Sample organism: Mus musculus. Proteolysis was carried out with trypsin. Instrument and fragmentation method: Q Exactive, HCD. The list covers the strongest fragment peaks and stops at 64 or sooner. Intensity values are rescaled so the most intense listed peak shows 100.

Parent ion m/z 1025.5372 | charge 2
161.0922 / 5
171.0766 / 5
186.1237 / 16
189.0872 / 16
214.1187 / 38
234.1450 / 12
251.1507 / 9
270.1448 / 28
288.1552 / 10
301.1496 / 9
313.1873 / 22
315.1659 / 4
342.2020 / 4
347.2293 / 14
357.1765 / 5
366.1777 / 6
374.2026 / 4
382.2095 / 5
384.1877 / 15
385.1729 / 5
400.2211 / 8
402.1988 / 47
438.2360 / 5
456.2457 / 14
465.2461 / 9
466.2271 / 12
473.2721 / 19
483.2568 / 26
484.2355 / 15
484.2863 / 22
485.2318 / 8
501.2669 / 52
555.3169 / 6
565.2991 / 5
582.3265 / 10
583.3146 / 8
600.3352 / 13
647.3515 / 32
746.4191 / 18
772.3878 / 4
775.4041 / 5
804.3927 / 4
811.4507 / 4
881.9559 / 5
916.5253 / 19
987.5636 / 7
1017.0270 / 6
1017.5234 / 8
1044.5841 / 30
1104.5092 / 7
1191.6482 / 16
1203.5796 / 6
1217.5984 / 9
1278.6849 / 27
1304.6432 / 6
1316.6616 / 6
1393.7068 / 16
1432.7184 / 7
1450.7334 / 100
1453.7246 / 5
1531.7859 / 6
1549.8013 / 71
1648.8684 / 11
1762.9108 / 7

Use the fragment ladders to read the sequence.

The precursor sits at m/z 1025.5372 with charge 2+, so the neutral mass is 2049.060 Da.

The y series goes from the C-terminus, and its starting value is water plus a proton (19.018):
y2 234.1450: +215.1272 = a gap that could be K + S
y3 347.2293: +113.0843 = L/I
y4 484.2863: +137.0570 = H
y5 647.3515: +163.0652 = Y
y6 746.4191: +99.0676 = V
y8 916.5253: +170.1062 = a gap that could be A + V, or G + L/I
y9 987.5636: +71.0383 = A
y10 1044.5841: +57.0205 = G
y11 1191.6482: +147.0641 = F
y12 1278.6849: +87.0367 = S
y13 1393.7068: +115.0219 = D
y14 1450.7334: +57.0266 = G
y15 1549.8013: +99.0679 = V
y16 1648.8684: +99.0671 = V
y17 1762.9108: +114.0424 = N
From: last y ion; to: whole peptide (MH+); difference: 287.16 = a gap that could be M + R

Start at 1.007 (a proton) and follow the b series from the N-terminus:
b2 189.0872: +188.0799 = a gap that could be G + M, or S + T
b3 288.1552: +99.0680 = V
b4 402.1988: +114.0436 = N
b5 501.2669: +99.0681 = V
b6 600.3352: +99.0683 = V
b8 772.3878: +172.0526 = a gap that could be D + G
b 1304.6432: +532.2554 = an unassigned stretch

Reading, N- to C-terminus: [188.0799]VNVVGDSFGA[170.1062]VYHL[215.1272] (unresolved stretches are given as masses). Leu and Ile weigh the same, so both are written L.

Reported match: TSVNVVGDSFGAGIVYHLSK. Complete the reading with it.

TS accounts for the 188.0799 gap (calc. 188.080).
GI accounts for the 170.1062 gap (calc. 170.106).
SK accounts for the 215.1272 gap (calc. 215.127).
Total: 2049.053 Da calculated, 2049.060 Da from the precursor.

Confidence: firm, 99%
Ions assigned:
234.1450 → y2
347.2293 → y3
484.2863 → y4
647.3515 → y5
746.4191 → y6
916.5253 → y8
987.5636 → y9
1044.5841 → y10
1191.6482 → y11
1278.6849 → y12
1393.7068 → y13
1450.7334 → y14
1549.8013 → y15
775.4041 → y15++
1648.8684 → y16
1762.9108 → y17
881.9559 → y17++
189.0872 → b2
288.1552 → b3
402.1988 → b4
501.2669 → b5
600.3352 → b6
772.3878 → b8
1304.6432 → b14
1432.7184 → y14-H2O
1531.7859 → y15-H2O
171.0766 → b2-H2O
270.1448 → b3-H2O
384.1877 → b4-H2O
385.1729 → b4-NH3
483.2568 → b5-H2O
484.2355 → b5-NH3
582.3265 → b6-H2O
583.3146 → b6-NH3
161.0922 → a2
374.2026 → a4
473.2721 → a5
1017.0270 → p-NH3++
186.1237 → internal-VN-CO
214.1187 → internal-VN
251.1507 → internal-HL
301.1496 → internal-SVN
313.1873 → internal-VNV
400.2211 → internal-SVNV
1017.5234 → p-NH3++ M+1